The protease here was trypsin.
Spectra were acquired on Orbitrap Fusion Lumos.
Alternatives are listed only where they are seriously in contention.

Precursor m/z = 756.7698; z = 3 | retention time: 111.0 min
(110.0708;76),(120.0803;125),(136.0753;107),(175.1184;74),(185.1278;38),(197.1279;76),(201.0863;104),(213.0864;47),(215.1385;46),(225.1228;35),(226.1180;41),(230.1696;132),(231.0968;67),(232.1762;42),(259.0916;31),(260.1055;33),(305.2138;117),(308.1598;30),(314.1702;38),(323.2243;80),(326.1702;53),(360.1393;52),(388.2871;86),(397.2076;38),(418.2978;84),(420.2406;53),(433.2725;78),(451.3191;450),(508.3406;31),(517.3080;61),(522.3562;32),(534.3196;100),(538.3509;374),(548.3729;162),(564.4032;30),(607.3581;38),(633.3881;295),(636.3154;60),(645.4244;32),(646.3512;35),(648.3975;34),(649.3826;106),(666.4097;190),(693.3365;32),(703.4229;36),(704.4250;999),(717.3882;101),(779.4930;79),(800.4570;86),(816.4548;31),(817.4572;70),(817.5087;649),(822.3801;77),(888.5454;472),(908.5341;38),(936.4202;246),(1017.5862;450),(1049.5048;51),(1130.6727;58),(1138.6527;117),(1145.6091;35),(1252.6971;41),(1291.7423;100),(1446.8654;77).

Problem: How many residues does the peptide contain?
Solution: 15 amino acid residues.

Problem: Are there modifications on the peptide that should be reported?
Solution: Yes, report a TMTpro tag on the N-terminus and a TMTpro tag on K15.

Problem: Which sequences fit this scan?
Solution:
#1 (tmtpro)-QTVAIAELTEELQSK(tmtpro), 0.99

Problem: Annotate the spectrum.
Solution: b4 (704.4250); b5 (817.5087); b6 (888.5454); b7 (1017.5862); y1 (451.3191); y2 (538.3509); b3 (633.3881); y3 (666.4097); cleaved tag (305.2138); y3-NH3 (649.3826); int(AE) (201.0863); y10-H2O^2 (717.3882); b2 (534.3196); y4 (779.4930); b1 (433.2725); int(LT-H2O) (197.1279); int(TE) (231.0968); b8 (1130.6727); int(TEE) (360.1393); int(TE-H2O) (213.0864); int(LT) (215.1385); y5 (908.5341); int(IAE) (314.1702); int(AI) (185.1278); y3-H2O (648.3975); int(EE) (259.0916)

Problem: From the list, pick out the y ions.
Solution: y1, y2, y3, y4 and y5.

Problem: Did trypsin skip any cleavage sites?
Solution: None present.